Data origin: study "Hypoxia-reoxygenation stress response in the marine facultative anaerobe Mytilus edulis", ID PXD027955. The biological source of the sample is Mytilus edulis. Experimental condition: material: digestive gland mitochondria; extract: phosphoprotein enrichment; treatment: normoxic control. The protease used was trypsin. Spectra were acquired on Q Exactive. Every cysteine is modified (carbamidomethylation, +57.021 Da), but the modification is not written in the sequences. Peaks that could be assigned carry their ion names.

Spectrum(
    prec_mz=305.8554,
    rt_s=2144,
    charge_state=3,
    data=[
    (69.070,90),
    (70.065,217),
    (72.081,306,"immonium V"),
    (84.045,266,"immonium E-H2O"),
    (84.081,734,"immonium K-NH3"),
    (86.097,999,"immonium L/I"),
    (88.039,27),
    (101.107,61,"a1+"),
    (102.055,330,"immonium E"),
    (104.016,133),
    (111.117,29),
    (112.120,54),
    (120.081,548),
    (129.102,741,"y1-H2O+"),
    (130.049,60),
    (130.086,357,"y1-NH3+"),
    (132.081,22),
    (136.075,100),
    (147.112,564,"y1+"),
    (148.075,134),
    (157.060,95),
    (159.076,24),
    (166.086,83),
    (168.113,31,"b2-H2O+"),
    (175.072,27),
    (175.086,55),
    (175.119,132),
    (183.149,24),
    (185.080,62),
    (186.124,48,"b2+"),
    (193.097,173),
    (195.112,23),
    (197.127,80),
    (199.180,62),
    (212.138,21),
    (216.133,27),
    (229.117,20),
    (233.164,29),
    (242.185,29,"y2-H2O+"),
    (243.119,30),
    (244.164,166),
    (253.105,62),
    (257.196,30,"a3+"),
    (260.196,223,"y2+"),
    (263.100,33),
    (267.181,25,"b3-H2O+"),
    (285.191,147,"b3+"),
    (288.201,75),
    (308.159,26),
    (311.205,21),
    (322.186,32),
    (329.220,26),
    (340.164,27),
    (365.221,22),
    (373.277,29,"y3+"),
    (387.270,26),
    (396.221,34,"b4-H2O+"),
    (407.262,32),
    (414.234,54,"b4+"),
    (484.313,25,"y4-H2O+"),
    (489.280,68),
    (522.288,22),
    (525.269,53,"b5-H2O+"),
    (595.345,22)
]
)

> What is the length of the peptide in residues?
It has 8 residues.

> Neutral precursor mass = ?
Multiplying (m/z − 1.00728) by 3 gives a neutral mass of 914.544 Da.

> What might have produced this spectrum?
KGVEEIIK (confidence 99%)

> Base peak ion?
The peak at m/z 86.097 is the ion immonium L/I, which here means the immonium ion of leucine or isoleucine.

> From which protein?
E2.7.3.3 (MEDL_47890, A0A8S3TNL7), residues 704 to 711 (shared; other genes: 1).